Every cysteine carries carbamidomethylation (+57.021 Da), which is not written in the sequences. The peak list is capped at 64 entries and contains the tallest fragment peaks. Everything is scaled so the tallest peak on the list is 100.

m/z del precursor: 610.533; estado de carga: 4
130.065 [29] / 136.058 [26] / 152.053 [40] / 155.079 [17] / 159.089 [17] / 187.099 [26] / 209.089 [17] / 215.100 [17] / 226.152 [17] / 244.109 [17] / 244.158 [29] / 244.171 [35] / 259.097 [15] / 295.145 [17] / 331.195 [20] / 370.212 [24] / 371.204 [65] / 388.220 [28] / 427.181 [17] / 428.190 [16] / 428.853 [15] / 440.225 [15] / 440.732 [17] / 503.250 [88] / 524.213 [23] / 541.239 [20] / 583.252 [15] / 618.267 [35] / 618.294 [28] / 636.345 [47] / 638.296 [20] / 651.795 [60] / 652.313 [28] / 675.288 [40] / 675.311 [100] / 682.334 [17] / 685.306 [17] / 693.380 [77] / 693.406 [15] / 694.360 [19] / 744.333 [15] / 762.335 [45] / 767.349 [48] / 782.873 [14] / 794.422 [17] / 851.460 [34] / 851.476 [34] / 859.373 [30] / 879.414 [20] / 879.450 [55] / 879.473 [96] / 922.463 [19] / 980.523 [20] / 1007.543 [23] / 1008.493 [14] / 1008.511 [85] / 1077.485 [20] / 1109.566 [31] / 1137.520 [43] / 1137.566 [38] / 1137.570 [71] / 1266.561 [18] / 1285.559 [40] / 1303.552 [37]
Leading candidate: DVRPPAGWEEPGASNNSGDN(+0.98)GSPK (0.98)
Mods: deamidation on N20 | Elemental formula: C101H151N31O40 | Monoisotopic mass: 2438.0735 Da | From protein: ATP-dependent zinc metalloprotease FtsH (ftsH, P0AAI3) | Neutral mass: 2438.103 Da
Identified fragments: 503.25 is y5, 693.38 is b7, 371.20 is b3, 879.45 is b8, 636.35 is b6, 762.34 is y8, 1137.52 is b10, 675.29 is y7, 618.27 is y6, 388.22 is y4, 370.21 is y4-H2O, 541.24 is PAGWE internal, 331.20 is y3, 638.30 is PPAGWE internal, 215.10 is b2, 440.23 is b8++, 1008.49 is b9

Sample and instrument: Taxonomy: Escherichia coli. Sample conditions: extract: phosphopeptide enrichment. The proteins had been digested by trypsin. The spectra were recorded on TripleTOF 5600.